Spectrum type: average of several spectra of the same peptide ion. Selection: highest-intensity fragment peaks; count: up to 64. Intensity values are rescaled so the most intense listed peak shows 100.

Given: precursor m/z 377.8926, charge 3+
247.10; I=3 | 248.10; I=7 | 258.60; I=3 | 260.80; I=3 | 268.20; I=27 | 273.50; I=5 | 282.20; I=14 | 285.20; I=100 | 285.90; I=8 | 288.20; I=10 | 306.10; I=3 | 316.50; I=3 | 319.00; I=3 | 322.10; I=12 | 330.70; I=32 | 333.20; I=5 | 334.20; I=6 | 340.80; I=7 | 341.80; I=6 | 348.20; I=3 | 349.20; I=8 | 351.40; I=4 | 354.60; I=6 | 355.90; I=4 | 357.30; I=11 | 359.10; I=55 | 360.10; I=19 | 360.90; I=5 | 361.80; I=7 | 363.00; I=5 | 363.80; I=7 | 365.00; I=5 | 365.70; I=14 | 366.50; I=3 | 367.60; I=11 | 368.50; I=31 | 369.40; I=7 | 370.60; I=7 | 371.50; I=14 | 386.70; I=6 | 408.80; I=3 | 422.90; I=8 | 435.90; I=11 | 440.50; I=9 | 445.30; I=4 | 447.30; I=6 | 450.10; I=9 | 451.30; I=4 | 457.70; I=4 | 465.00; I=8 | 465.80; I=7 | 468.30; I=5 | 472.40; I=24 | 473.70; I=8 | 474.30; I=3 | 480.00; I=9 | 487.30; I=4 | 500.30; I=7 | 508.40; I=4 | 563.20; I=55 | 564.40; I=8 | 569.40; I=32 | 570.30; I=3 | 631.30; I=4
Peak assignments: 282.20: b5++ | 285.20: y5++ | 288.20: y2 | 330.70: b6++ | 359.10: y3 | 360.10: y3 isotope | 450.10: b4 | 451.30: b4 isotope | 472.40: y4 | 563.20: b5 | 569.40: y5 | 570.30: y5 isotope
What it could be:
#1 THPNLPIALR | 99%
Mods: none | Calculated monoisotopic mass: 1130.6560 Da | Organism: Schizosaccharomyces pombe | Residues whose order the peaks leave open: T1-N4, L9-R10

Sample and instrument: The sample comes from Schizosaccharomyces pombe. Fragmentation by CID. Fragment masses are of low resolution, good to about 0.5 m/z.